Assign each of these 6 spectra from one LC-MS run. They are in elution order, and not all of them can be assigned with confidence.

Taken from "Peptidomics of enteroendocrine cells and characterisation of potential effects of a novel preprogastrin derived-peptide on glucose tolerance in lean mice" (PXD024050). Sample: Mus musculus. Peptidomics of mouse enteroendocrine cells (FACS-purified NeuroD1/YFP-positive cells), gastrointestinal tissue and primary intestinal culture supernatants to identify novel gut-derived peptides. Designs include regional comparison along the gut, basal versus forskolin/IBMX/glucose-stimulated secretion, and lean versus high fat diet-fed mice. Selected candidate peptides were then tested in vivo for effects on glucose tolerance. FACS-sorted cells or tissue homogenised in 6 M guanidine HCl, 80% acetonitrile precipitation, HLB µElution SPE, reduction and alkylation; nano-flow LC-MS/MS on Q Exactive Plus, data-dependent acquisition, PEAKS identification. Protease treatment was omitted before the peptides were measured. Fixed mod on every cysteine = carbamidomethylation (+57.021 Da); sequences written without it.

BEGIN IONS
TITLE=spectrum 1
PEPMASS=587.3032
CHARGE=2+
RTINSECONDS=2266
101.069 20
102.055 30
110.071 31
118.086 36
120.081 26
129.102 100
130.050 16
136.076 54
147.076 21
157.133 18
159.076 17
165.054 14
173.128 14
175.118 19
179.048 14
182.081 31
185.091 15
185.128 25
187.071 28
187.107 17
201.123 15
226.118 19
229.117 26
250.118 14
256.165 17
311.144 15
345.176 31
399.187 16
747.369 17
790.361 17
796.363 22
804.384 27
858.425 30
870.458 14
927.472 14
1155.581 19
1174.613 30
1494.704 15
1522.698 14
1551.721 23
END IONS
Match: KLPSDVTEGEV (fairly confident, 85%)
Annotation: 102.055 is imm(E), 118.086 is y1, 229.117 is y2-18, 870.458 is b8, 927.472 is b9

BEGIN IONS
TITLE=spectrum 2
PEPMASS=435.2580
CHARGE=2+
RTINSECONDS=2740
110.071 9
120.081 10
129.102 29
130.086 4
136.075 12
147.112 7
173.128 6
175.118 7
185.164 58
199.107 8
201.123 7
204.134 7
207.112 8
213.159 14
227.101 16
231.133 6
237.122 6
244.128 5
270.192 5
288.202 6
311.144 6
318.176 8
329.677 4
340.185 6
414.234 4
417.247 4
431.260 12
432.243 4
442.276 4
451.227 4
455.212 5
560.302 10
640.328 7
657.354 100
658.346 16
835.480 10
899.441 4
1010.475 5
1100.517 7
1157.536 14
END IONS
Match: VIPELNGK (confident, 98%)
Annotation: 129.102 is y1-18, 130.086 is y1-17, 147.112 is y1, 185.164 is a2, 199.107 is int(PE-28), 204.134 is y2, 213.159 is b2, 227.101 is int(PE), 318.176 is y3, 340.185 is int(IPE), 414.234 is y4-17, 431.260 is y4, 560.302 is y5, 640.328 is y6-17, 657.354 is y6

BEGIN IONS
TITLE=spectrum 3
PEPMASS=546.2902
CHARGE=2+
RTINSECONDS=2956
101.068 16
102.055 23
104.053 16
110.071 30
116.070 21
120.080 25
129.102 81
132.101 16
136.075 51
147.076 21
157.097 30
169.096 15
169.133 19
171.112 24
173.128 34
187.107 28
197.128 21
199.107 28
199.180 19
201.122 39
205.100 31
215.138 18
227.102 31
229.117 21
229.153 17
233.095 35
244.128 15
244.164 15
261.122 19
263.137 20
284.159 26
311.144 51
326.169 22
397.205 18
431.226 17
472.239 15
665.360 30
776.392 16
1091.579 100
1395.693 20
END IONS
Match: TPVEPEVAIH (doubtful, 25%)
Annotation: 102.055 is imm(E), 110.071 is imm(H), 171.112 is a2, 199.107 is b2, 665.360 is y6, 776.392 is y7-18, 1091.579 is precursor

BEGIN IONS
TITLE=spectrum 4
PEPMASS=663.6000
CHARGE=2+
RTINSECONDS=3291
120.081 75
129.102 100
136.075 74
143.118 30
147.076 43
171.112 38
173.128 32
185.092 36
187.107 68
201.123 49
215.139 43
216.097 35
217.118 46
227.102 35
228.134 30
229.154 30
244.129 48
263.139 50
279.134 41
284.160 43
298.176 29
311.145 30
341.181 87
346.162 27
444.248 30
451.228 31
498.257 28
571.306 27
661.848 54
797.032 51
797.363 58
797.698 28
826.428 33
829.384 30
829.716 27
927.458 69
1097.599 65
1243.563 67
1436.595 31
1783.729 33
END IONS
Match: none found

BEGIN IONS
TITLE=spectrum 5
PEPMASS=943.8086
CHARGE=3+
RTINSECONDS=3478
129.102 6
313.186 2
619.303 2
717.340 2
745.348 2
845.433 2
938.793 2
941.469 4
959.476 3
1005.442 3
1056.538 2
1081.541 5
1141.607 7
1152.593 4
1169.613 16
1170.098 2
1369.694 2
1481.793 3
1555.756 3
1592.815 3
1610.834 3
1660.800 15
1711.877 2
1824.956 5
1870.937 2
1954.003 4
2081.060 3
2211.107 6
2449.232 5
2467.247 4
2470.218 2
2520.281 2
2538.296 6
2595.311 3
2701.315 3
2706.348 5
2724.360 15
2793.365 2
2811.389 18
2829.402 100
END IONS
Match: no reliable match

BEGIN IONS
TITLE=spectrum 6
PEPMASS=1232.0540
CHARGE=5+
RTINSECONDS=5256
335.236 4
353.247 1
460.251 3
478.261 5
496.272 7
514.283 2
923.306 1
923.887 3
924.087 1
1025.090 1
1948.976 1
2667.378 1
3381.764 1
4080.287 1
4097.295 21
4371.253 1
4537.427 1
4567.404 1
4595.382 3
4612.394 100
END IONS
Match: unassigned